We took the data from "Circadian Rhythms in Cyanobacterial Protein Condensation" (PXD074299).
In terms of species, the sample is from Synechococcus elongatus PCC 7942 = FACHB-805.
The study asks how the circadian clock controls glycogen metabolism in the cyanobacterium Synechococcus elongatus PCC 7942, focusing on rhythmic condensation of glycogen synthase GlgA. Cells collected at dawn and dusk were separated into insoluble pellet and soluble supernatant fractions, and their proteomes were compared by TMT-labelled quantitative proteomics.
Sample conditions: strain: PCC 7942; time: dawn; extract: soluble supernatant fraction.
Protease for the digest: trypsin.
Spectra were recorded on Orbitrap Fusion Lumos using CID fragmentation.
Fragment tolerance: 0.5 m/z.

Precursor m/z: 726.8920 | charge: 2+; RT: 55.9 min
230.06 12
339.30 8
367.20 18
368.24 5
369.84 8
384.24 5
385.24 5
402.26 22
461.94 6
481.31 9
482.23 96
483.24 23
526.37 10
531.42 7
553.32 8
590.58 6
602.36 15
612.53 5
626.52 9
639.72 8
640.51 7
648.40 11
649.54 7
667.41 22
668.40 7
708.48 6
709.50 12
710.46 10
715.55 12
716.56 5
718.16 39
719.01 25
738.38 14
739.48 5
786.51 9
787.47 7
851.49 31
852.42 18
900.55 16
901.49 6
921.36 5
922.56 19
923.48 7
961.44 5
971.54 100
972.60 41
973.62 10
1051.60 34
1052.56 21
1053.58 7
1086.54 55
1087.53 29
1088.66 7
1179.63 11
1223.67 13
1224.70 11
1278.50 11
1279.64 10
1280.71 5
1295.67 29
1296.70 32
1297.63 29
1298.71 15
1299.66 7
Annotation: 402.26: y3 +QVR, 531.42: y4 +E, 602.36: y5 +A, 715.55: y6 +I, 786.51: y7 +A, 900.55: y8 +N, 971.54: y9 +A, 1086.54: y10 +D, 367.20: b1 +[+229.1629]-H, 482.23: b2 +D, 553.32: b3 +A, 667.41: b4 +N, 738.38: b5 +A, 369.84: b5^2, 851.49: b6 +I, 922.56: b7 +A, 461.94: b7^2, 1051.60: b8 +E, 526.37: b8^2, 1179.63: b9 +Q, 384.24: y3-H2O, 339.30: a1, 718.16: parent-H2O^2, 368.24: b1 M+1, 483.24: b2 M+1, 668.40: b4 M+1, 716.56: y6 M+1, 739.48: b5 M+1, 852.42: b6 M+1, 901.49: y8 M+1, 923.48: b7 M+1, 972.60: y9 M+1, 1052.56: b8 M+1, 1087.53: y10 M+1
Proposed sequence: [+229.1629]-HDANAIAEQVR (almost certain, 99%)
Formula: C58[13C]4H102N19[15N]O20; Precursor error: +0.7 ppm; Intensity explained: 69%; Protein match: Protein Thf1 (thf1, Q31MY4)